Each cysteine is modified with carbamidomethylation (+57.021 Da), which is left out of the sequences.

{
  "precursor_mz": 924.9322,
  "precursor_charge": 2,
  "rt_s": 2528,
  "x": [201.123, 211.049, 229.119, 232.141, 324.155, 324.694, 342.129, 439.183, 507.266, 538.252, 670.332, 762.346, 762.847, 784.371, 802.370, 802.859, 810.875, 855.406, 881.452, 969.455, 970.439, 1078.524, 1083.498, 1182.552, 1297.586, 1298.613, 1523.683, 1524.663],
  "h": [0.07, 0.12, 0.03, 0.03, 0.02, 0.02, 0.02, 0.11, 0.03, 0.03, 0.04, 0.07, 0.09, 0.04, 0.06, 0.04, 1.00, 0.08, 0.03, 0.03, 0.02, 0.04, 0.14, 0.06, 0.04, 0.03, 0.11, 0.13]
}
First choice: EVPPEDVNNANYFQGR
Match confidence: 99%
Chemical formula: C80H117N23O28 | Explained intensity: 83% | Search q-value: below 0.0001 | From protein: Glycosyl transferase WboA (wboA, Q57DE6) | Species: Brucella abortus | Measured neutral mass: 1847.850 Da
Ions assigned:
ion	m/z
a2	201.12
b2	229.12
y2	232.14
int PPE	324.16
int PED	342.13
int PPED	439.18
y4	507.27
int PPEDV	538.25
y5	670.33
y13 2+	762.35
y13 2+ isotope	762.85
y6	784.37
y14-NH3 2+	802.37
y14 2+	810.88
y7	855.41
y8	969.46
y9	1083.50
y10	1182.55
y11	1297.59
y13	1523.68

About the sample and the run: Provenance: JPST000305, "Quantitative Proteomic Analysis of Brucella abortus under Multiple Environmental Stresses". The sample derives from Brucella abortus. Recorded for this sample: strain: 104-M; material: cells. Cleavage enzyme: trypsin. Spectra were acquired on Q Exactive.